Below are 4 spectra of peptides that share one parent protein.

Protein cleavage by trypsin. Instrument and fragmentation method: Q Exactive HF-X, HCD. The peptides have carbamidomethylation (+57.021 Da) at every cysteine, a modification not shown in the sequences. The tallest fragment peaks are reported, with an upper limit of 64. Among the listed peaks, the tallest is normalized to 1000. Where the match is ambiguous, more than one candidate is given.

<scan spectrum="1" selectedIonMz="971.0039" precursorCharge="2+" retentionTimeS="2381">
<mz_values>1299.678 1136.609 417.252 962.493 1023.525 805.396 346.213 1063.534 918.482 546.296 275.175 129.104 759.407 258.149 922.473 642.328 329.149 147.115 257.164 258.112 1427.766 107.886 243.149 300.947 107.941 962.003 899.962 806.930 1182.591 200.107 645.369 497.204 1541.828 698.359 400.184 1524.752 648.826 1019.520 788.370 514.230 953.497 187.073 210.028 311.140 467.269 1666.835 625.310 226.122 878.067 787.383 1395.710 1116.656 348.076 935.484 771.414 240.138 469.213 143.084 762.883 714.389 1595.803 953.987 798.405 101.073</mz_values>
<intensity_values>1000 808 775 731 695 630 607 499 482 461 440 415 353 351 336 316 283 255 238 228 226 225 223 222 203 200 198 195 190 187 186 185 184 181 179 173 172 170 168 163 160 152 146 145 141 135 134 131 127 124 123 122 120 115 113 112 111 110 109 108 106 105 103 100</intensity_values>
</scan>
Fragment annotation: imm(Q) = 101.07; y1-H2O+ = 129.10; b2+ = 143.08; y1+ = 147.12; GE internal = 187.07; b3+ = 200.11; NK internal = 243.15; y2-H2O+ = 257.16; AGE internal = 258.11; y2-NH3+ = 258.15; y2+ = 275.18; b4-H2O+ = 311.14; b4+ = 329.15; y3+ = 346.21; b5+ = 400.18; y4+ = 417.25; b6-NH3+ = 497.20; b6+ = 514.23; y5+ = 546.30; b7-NH3+ = 625.31; b7+ = 642.33; y6+ = 645.37; b12++ = 648.83; b13++ = 698.36; y12++ = 714.39; y7+ = 759.41; b14++ = 762.88; y13++ = 771.41; b8-H2O+ = 787.38; b8-NH3+ = 788.37; b15++ = 798.41; b8+ = 805.40; y14++ = 806.93; y16++ = 899.96; b9+ = 918.48; y8+ = 922.47; y17++ = 935.48; precursor-H2O++ = 962.00; precursor-NH3++ = 962.49; b10+ = 1019.52; y9+ = 1023.53; y10+ = 1136.61; b11+ = 1182.59; y11+ = 1299.68; b13+ = 1395.71; y12+ = 1427.77; b14+ = 1524.75; y13+ = 1541.83; b15+ = 1595.80; b16+ = 1666.84
ID: AAGEANKYLTYNVEAAQK, confident, 99%

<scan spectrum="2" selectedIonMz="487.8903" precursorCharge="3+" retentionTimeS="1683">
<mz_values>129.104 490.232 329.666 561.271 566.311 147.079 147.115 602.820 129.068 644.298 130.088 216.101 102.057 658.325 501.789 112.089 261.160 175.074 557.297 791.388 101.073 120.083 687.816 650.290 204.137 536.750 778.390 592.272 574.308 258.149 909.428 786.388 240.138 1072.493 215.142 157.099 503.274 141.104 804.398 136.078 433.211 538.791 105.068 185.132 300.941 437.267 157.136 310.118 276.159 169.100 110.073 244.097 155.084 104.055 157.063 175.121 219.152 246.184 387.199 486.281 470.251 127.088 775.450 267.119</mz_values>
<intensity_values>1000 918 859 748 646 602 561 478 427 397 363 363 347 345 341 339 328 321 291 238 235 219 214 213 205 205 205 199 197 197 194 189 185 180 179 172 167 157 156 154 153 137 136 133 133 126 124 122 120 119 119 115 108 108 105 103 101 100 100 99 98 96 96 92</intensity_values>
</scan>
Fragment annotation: imm(Q) = 101.07; imm(E) = 102.06; imm(M) = 104.06; y1-H2O+ = 129.10; y1-NH3+ = 130.09; imm(Y) = 136.08; a2+ = 147.08; y1+ = 147.12; b2-H2O+ = 157.06; b2+ = 175.07; b3-H2O+ = 244.10; y2-H2O+ = 258.15; y2+ = 276.16; y8++ = 536.75; y9-NH3++ = 592.27; y10++ = 644.30; y5+ = 650.29; y11++ = 687.82; y6+ = 778.39; y7+ = 909.43; y8+ = 1072.49
ID: SSSQYMKDQMEK, confident, 99%

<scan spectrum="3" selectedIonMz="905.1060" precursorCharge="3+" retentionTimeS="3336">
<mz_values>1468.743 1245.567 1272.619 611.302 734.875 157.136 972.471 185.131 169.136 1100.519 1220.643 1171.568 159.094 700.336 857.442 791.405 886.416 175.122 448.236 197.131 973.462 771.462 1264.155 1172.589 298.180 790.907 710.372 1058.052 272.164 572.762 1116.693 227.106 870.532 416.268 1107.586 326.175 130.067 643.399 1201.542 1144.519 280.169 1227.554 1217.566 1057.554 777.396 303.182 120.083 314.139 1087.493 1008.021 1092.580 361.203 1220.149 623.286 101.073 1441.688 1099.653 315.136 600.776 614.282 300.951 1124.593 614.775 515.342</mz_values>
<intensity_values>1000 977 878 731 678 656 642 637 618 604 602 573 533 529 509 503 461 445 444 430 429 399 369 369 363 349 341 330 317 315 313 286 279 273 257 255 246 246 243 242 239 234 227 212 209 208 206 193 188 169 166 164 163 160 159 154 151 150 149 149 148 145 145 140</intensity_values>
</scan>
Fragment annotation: imm(Q) = 101.07; imm(F) = 120.08; imm(W) = 159.09; PV-CO internal = 169.14; y1+ = 175.12; PV internal = 197.13; TPV-H2O internal = 280.17; TPV internal = 298.18; AQD internal = 315.14; y2+ = 361.20; y3+ = 448.24; b10++ = 572.76; y4+ = 611.30; b11-H2O++ = 614.28; b11-NH3++ = 614.78; b11++ = 623.29; b6+ = 700.34; y5+ = 710.37; y12++ = 734.88; y6+ = 857.44; b7+ = 886.42; y7+ = 972.47; b9+ = 1087.49; b10+ = 1144.52; y9+ = 1171.57; a11+ = 1217.57; b11-H2O+ = 1227.55; b11+ = 1245.57; y10+ = 1272.62; b13+ = 1441.69; y12+ = 1468.74
ID: IRDDAEWSNGTPVTAQDFVYSWR, confident, 99%
Further peaks fit a co-eluting peptide: ALSPEVVGEEHYEVATQVQQVLQR, 3+, precursor 903.81. Ions: b2+ = 185.13; b3+ = 272.16; y2+ = 303.18; y3+ = 416.27; y5+ = 643.40; y6+ = 771.46; y7+ = 870.53

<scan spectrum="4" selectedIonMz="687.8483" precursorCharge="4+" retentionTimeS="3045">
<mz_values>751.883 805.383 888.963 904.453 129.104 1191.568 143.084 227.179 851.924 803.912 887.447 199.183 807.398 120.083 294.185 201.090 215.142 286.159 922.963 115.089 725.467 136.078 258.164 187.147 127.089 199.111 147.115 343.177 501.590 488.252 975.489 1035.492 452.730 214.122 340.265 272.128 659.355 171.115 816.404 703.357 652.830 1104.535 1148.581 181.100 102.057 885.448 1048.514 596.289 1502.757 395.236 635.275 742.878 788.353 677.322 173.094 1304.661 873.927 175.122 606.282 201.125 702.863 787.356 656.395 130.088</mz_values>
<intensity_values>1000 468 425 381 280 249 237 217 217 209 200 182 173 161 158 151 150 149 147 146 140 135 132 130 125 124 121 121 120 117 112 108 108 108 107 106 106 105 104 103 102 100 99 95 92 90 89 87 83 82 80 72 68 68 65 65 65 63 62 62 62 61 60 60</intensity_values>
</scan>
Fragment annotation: imm(E) = 102.06; AA-CO internal = 115.09; imm(F) = 120.08; y1-H2O+ = 129.10; y1-NH3+ = 130.09; imm(Y) = 136.08; AA internal = 143.08; y1+ = 147.12; LG internal = 171.12; AE-CO internal = 173.09; PT-H2O internal = 181.10; TI-CO internal = 187.15; PT internal = 199.11; AE internal = 201.09; IS internal = 201.13; AAA internal = 214.12; TI internal = 215.14; AAE internal = 272.13; y2+ = 294.19; y3+ = 395.24; b8++ = 452.73; b9++ = 488.25; y13+++ = 501.59; y10++ = 596.29; b5+ = 635.28; y11++ = 652.83; y5+ = 659.36; y12++ = 703.36; y13-H2O++ = 742.88; y13++ = 751.88; b7-NH3+ = 788.35; b7+ = 805.38; y14-H2O++ = 807.40; y14++ = 816.40; y15++ = 851.92; y7-NH3+ = 885.45; y16++ = 887.45; b8+ = 904.45; y17++ = 922.96; b9+ = 975.49; y9+ = 1104.54; y10+ = 1191.57; y11+ = 1304.66; y13+ = 1502.76
ID: DDKFELGVAAAEPTISSDDKTYTFK, confident, 99%

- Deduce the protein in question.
  Peptide ABC transporter substrate-binding protein (oppA, A0A1D2KMJ9, Brochothrix thermosphacta).

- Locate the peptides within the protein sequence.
  DDKFELGVAAAEPTISSDDKTYTFK (79-103), IRDDAEWSNGTPVTAQDFVYSWR (104-126), AAGEANKYLTYNVEAAQK (364-381), SSSQYMKDQMEK (408-419).

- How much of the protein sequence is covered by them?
  78 of 554 amino acid residues (14%).